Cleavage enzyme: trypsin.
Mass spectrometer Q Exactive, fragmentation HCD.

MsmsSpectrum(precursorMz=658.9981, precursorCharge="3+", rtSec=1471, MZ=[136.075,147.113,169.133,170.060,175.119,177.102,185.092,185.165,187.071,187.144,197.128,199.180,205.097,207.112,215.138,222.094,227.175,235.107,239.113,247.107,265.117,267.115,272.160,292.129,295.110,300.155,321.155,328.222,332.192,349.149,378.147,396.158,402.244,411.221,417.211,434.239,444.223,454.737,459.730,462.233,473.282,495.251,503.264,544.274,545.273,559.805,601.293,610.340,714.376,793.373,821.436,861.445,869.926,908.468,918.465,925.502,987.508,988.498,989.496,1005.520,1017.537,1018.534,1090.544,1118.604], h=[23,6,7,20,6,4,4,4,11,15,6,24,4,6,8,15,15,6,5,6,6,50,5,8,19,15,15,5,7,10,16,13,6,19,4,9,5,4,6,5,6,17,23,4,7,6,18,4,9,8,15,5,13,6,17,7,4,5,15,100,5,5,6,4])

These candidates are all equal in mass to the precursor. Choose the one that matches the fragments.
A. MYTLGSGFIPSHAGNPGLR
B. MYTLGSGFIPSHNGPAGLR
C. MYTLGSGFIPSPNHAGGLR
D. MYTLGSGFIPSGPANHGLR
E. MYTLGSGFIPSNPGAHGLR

Answer: C
Matched b and y ions: 11 for A, 11 for B, 14 for C, 11 for D and 12 for E.

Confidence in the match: almost certain
Peak annotations: y1 = 175.119, y4 = 402.244, y5 = 473.282, y6 = 610.340, y8 = 821.436, y8++ = 411.221, y9 = 908.468, y9++ = 454.737, y10 = 1005.520, y10++ = 503.264, y11 = 1118.604, y11++ = 559.805, b2 = 295.110, b3 = 396.158, y10-H2O = 987.508, y10-NH3 = 988.498, b3-H2O = 378.147, a2 = 267.115, internal GF-CO = 177.102, internal PS = 185.092, internal TL-CO = 187.144, internal TL-H2O = 197.128, internal GF = 205.097, internal TL = 215.138, internal YT-H2O = 247.107, internal YT = 265.117, internal TLG = 272.160, internal SGF = 292.129, internal GSGF = 349.149, immonium Y = 136.075